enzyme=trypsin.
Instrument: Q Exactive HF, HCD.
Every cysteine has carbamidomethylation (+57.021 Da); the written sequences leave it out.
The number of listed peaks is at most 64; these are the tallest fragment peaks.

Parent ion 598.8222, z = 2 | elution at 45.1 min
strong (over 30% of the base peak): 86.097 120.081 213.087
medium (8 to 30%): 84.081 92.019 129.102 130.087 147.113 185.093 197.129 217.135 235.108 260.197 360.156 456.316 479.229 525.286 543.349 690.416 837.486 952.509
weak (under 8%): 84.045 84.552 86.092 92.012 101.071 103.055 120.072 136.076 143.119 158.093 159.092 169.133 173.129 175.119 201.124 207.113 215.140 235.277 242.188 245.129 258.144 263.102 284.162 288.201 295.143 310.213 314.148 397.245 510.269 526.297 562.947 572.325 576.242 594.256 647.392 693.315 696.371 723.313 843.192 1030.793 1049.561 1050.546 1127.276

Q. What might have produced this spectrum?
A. {"FPDFFSPVLK": 0.99}

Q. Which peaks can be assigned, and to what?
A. 84.081 immonium K-NH3 | 86.097 immonium L/I | 120.081 immonium F | 129.102 y1-H2O | 130.087 y1-NH3 | 147.113 y1 | 169.133 PV-CO internal | 185.093 SP internal | 197.129 PV internal | 207.113 FS-CO internal | 213.087 PD internal | 217.135 a2 | 235.108 FS internal | 242.188 y2-H2O | 245.129 b2 | 260.197 y2 | 263.102 DF internal | 284.162 SPV internal | 295.143 FF internal | 310.213 PVL internal | 360.156 b3 | 397.245 SPVL internal | 456.316 y4 | 479.229 FFSP internal | 525.286 y9^2 | 543.349 y5 | 594.256 PDFFS internal | 690.416 y6 | 723.313 b6-H2O | 837.486 y7 | 952.509 y8 | 1049.561 y9

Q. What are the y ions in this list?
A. y1, y2, y4, y5, y6, y7, y8 and y9.

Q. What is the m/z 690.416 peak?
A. m/z 690.416 = y6; the last 6 residues (FSPVLK), charge 1+.

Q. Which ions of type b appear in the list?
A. b2 and b3.

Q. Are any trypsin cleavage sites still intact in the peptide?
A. None present.